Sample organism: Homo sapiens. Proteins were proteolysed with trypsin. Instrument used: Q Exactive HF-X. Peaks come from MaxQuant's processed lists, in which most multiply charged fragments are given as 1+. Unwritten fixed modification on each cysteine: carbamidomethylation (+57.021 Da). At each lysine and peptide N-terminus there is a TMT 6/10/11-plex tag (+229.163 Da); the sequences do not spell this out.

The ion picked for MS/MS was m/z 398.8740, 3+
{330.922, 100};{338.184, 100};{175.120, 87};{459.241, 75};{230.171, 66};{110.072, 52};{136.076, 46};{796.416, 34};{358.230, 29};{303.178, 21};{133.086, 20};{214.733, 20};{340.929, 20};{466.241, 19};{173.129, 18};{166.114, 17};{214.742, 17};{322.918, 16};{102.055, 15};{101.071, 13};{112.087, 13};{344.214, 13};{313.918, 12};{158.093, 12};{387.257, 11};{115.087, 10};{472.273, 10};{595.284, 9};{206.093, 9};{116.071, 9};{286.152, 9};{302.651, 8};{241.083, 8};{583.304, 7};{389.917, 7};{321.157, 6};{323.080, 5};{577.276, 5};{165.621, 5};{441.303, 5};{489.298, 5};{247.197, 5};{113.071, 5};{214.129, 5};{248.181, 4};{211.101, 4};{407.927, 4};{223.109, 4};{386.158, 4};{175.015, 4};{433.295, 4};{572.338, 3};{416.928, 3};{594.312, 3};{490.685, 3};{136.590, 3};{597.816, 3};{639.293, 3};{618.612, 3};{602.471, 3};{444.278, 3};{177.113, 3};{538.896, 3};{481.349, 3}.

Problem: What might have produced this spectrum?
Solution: QNQEYQR [secure, 99%]

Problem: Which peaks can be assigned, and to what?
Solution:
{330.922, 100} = ?;{338.184, 100} = ?;{175.120, 87} = y1;{459.241, 75} = ?;{230.171, 66} = tag ion;{110.072, 52} = ?;{136.076, 46} = immonium Y;{796.416, 34} = ?;{358.230, 29} = b1;{303.178, 21} = y2;{133.086, 20} = ?;{214.733, 20} = ?;{340.929, 20} = ?;{466.241, 19} = y3;{173.129, 18} = ?;{166.114, 17} = ?;{214.742, 17} = ?;{322.918, 16} = ?;{102.055, 15} = immonium E;{101.071, 13} = immonium Q;{112.087, 13} = immonium R-NH3;{344.214, 13} = ?;{313.918, 12} = ?;{158.093, 12} = y1-NH3;{387.257, 11} = ?;{115.087, 10} = ?;{472.273, 10} = b2;{595.284, 9} = y4;{206.093, 9} = ?;{116.071, 9} = ?;{286.152, 9} = y2-NH3;{302.651, 8} = ?;{241.083, 8} = ?;{583.304, 7} = b3-NH3;{389.917, 7} = ?;{321.157, 6} = ?;{323.080, 5} = ?;{577.276, 5} = y4-H2O;{165.621, 5} = ?;{441.303, 5} = ?;{489.298, 5} = ?;{247.197, 5} = ?;{113.071, 5} = ?;{214.129, 5} = ?;{248.181, 4} = ?;{211.101, 4} = ?;{407.927, 4} = ?;{223.109, 4} = ?;{386.158, 4} = ?;{175.015, 4} = ?;{433.295, 4} = ?;{572.338, 3} = a3;{416.928, 3} = ?;{594.312, 3} = ?;{490.685, 3} = ?;{136.590, 3} = ?;{597.816, 3} = ?;{639.293, 3} = ?;{618.612, 3} = ?;{602.471, 3} = ?;{444.278, 3} = a2;{177.113, 3} = ?;{538.896, 3} = ?;{481.349, 3} = ?.

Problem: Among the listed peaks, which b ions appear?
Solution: b1 and b2.

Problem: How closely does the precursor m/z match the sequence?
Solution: We calculate m/z 398.8737, so the error is +0.8 ppm.

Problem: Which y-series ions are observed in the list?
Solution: y1, y2, y3 and y4.